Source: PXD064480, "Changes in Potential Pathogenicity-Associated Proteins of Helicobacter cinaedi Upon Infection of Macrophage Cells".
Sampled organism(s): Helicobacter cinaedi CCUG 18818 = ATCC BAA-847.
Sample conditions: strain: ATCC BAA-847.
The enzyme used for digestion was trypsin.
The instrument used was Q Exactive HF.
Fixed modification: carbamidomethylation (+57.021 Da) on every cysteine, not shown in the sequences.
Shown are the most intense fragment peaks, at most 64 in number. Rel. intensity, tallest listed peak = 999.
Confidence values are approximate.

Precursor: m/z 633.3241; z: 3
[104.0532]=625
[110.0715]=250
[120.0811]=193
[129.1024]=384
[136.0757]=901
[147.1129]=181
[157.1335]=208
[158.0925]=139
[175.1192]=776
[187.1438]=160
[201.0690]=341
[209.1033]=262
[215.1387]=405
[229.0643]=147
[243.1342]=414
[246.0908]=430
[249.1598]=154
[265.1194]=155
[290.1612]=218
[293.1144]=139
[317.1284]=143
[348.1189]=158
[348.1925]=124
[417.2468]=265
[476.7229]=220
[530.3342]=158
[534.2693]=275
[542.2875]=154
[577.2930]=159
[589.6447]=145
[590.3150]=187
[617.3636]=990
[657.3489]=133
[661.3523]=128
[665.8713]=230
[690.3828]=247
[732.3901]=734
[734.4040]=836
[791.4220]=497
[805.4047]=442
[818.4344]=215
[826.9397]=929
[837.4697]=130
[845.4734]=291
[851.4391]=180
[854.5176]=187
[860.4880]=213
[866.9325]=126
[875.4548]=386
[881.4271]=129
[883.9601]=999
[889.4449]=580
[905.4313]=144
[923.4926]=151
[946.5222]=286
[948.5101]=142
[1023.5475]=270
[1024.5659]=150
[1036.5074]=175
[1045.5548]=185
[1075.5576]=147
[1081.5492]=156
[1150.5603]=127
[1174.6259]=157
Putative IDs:
1. MNANHRVETLDSILER | almost certain
Formula: C78H132N26O27S
Monoisotopic mass: 1896.9476 Da
Precursor mass error: +1.5 ppm
Bonds covered: 14 of 15
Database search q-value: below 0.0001
Protein match: Ferric uptake regulation protein (fur, A0AAI8MPE3)
Residues: 1-16
Observed mass: 1896.950 Da
Peak identities: 104.0532 -> immonium M | 110.0715 -> immonium H | 158.0925 -> y1-17 | 175.1192 -> y1 | 187.1438 -> TL-28 internal | 215.1387 -> TL internal | 229.0643 -> b2-17 | 243.1342 -> LE internal | 246.0908 -> b2 | 317.1284 -> b3 | 417.2468 -> y3 | 476.7229 -> b8^2 | 530.3342 -> y4 | 589.6447 -> y15^3 | 617.3636 -> y5 | 665.8713 -> y11^2 | 732.3901 -> y6 | 734.4040 -> y12^2 | 791.4220 -> y13^2 | 818.4344 -> y14-17^2 | 826.9397 -> y14^2 | 845.4734 -> y7 | 875.4548 -> y15-17^2 | 883.9601 -> y15^2 | 946.5222 -> y8 | 1075.5576 -> y9 | 1174.6259 -> y10